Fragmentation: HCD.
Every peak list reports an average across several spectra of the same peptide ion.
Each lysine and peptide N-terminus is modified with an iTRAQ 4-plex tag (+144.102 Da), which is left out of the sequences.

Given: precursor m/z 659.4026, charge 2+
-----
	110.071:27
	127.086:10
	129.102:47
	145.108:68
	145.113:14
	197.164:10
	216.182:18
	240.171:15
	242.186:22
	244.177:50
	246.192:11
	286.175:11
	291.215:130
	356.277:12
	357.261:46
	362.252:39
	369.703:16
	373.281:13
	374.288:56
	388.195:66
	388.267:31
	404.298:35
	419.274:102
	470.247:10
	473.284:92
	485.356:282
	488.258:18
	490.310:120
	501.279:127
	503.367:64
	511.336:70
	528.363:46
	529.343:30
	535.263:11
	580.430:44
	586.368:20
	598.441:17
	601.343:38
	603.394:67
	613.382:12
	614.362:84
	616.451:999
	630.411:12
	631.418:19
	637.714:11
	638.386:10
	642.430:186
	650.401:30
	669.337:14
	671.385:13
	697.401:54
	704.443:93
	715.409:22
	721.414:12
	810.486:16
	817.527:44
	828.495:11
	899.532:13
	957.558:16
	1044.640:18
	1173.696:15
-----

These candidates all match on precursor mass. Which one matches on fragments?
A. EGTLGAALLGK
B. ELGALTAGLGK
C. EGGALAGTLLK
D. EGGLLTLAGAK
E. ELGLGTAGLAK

EGGLLTLAGAK, listed as D.

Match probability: 99%
Explained peaks:
145.108 → intact tag
286.175 → internal TLA
291.215 → y1
362.252 → y2
388.195 → b3
419.274 → y3
473.284 → y4-NH3
490.310 → y4
501.279 → b4
586.368 → y5-NH3
603.394 → y5
614.362 → b5
650.401 → p-H2O++
697.401 → b6-H2O
704.443 → y6
715.409 → b6
810.486 → b7-H2O
817.527 → y7
828.495 → b7
899.532 → b8